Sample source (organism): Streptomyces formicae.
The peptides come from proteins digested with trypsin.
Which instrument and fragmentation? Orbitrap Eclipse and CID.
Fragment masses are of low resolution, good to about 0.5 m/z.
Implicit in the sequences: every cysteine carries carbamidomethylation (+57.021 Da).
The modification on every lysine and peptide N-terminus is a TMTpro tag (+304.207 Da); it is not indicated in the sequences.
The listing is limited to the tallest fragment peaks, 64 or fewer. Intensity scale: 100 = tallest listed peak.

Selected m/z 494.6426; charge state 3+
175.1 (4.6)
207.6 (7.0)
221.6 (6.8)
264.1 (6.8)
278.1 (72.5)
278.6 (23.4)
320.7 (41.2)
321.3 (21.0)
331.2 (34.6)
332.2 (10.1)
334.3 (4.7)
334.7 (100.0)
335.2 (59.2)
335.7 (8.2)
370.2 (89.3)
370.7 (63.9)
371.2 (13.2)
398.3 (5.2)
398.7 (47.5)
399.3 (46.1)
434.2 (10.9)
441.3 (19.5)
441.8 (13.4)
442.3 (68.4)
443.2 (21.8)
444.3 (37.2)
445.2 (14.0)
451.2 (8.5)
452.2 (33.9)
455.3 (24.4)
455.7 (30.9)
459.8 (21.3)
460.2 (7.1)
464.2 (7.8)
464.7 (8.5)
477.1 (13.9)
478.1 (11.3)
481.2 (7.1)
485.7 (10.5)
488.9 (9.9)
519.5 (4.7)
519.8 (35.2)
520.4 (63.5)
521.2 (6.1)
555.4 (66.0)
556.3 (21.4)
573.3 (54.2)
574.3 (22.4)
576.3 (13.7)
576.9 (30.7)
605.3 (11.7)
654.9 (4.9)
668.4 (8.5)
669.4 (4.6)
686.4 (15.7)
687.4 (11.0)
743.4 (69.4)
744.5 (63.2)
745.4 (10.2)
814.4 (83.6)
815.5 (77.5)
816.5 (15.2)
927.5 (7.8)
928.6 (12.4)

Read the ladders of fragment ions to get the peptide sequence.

The precursor has m/z 494.6426 and charge 3+, which gives a neutral mass of 1480.906 Da.

y series, read from the C-terminus, beginning at water plus a proton (19.018):
y1 175.1: +156.1 = R
y 331.2: +156.1 = perhaps R, or G + V (order unknown)
y 444.3: +113.1 = L/I
y 573.3: +129.0 = E
y 686.4: +113.1 = L/I
y 743.4: +57.0 = G
y 814.4: +71.0 = A
y 927.5: +113.1 = L/I
From: last y ion; to: whole peptide (MH+); difference: 554.4 = perhaps H + L/I, or S + Y, after taking off the terminal +304.21 (order unknown)

Series: b; read from: N-terminus; start: a proton (1.007):
b1 442.3: +441.3 = H with the terminal +304.21
b2 555.4: +113.1 = L/I
b3 668.4: +113.0 = L/I

What the steps support is HLLAGLEL<156.1>R; they leave the rest open. Each L may be isoleucine.

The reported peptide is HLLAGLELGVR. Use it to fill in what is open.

156.1 = GV (calculated 156.090)
Total: 1480.905 Da calculated, 1480.906 Da from the precursor.

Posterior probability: 0.99
Fragment matches:
m/z 175.1: y1
m/z 221.6: b1(2+)
m/z 331.2: y3
m/z 334.7: b3(2+) or y6-18(2+)
m/z 370.2: b4(2+)
m/z 398.7: b5(2+)
m/z 442.3: b1
m/z 443.2: b1 iso1
m/z 444.3: y4
m/z 445.2: y4 iso1
m/z 455.7: b6(2+)
m/z 464.7: y9(2+)
m/z 488.9: precursor-18(3+)
m/z 519.8: b7(2+)
m/z 555.4: b2
m/z 556.3: b2 iso1
m/z 573.3: y5
m/z 574.3: y5 iso1
m/z 576.3: b8(2+)
m/z 605.3: b9(2+)
m/z 654.9: b10(2+)
m/z 668.4: b3
m/z 686.4: y6
m/z 743.4: y7
m/z 814.4: y8
m/z 927.5: y9